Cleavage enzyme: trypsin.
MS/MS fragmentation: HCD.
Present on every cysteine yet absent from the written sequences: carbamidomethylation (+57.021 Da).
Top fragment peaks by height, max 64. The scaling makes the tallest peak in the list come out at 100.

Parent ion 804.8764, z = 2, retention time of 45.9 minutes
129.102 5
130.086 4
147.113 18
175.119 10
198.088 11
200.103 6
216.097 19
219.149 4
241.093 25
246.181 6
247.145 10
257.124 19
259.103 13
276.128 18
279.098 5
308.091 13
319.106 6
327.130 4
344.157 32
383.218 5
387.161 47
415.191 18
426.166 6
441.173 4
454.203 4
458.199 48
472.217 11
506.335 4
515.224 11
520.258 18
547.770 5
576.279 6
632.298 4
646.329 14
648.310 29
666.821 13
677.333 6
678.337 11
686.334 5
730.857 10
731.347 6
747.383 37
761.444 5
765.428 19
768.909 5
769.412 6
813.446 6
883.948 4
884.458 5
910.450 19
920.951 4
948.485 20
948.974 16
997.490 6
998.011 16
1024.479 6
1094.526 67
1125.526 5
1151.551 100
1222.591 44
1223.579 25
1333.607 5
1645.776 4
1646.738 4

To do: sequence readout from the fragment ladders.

In neutral form, the 2+ precursor at m/z 804.8764 has a mass of 1607.738 Da.

y ions in order from the C-terminus, measured from water plus a proton (19.018):
y1 147.113: +128.095 = K
y2 246.181: +99.068 = V
y4 520.258: +274.077 = a gap that fits C(+57.02) + N (order open)
y5 648.310: +128.052 = Q
y6 747.383: +99.073 = V
y7 910.450: +163.067 = Y
y8 997.490: +87.040 = S
y9 1094.526: +97.036 = P
y10 1151.551: +57.025 = G
y11 1222.591: +71.040 = A
Gap between the last y ion and the whole peptide (MH+): 386.15 = a gap, not read here

b series, read from the N-terminus, starting from a proton (1.007):
b2 259.103: +258.096 = a mass that would fit E + E
b3 387.161: +128.058 = Q
b4 458.199: +71.038 = A
b5 515.224: +57.025 = G

The steps fix [258.096 Da]QAGPSYVQ[274.077 Da]VK, where a mass stands for residues that they leave open.

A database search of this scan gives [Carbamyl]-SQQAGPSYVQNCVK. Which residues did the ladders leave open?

258.096: [Carbamyl]-SQ, 258.096 by calculation
274.077: NC[Carbamidomethyl], 274.074 by calculation
Peptide mass: 1607.736 Da (calculated).

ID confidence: very strong
Ions assigned: y1-H2O 129.102, y1-NH3 130.086, y1 147.113, internal QA 200.103, b2-H2O 241.093, y2 246.181, internal QQ 257.124, b2 259.103, b3 387.161, b4-NH3 441.173, b4 458.199, b5 515.224, y4 520.258, y9²⁺ 547.770, y10²⁺ 576.279, y5 648.310, y12-H2O²⁺ 666.821, y13-H2O²⁺ 730.857, y13-NH3²⁺ 731.347, y6 747.383, y7 910.450, y8 997.490, y9 1094.526, y10 1151.551, y11 1222.591, y12-NH3 1333.607